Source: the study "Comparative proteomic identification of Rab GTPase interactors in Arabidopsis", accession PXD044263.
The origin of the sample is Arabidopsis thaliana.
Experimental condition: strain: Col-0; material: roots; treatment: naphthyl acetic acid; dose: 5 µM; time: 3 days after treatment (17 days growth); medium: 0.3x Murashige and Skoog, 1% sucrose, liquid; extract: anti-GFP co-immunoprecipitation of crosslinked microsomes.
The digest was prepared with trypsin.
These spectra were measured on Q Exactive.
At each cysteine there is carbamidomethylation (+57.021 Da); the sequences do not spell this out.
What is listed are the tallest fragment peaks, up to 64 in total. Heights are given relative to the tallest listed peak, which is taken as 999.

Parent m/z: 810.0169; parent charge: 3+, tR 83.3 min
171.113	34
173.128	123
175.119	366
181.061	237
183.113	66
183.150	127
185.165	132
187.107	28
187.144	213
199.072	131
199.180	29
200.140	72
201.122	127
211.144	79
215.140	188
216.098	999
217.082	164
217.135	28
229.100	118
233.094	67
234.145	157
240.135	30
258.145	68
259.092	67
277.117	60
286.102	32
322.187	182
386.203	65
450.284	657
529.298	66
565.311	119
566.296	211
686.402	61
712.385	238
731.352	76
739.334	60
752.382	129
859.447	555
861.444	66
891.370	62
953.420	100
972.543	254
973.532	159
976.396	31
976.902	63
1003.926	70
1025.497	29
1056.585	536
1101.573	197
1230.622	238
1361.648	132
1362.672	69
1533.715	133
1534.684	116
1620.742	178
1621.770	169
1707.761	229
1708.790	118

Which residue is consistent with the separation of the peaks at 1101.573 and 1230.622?
The interval measures 129.049 and matches glutamate (E), residue mass 129.043.

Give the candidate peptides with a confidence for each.
SQMTDSASSGDMEEIFFDFRK, 99%

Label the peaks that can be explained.
199.072 -> b2-NH3 | 216.098 -> b2 | 217.082 -> internal TD | 217.135 -> y3-NH3 2+ | 233.094 -> internal MT | 259.092 -> internal EE | 450.284 -> y3 | 565.311 -> y4 | 712.385 -> y5 | 859.447 -> y6 | 972.543 -> y7 | 1101.573 -> y8 | 1230.622 -> y9 | 1361.648 -> y10 | 1533.715 -> y12 | 1620.742 -> y13 | 1707.761 -> y14

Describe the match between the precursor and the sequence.
Referenced to the computed m/z of 810.0192, the error is -2.9 ppm.

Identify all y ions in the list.
y3, y4, y5, y6, y7, y8, y9, y10, y12, y13 and y14.

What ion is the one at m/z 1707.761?
The ion y14 gives the peak at m/z 1707.761; it corresponds to the last 14 residues (SSGDMEEIFFDFRK), charge 1+.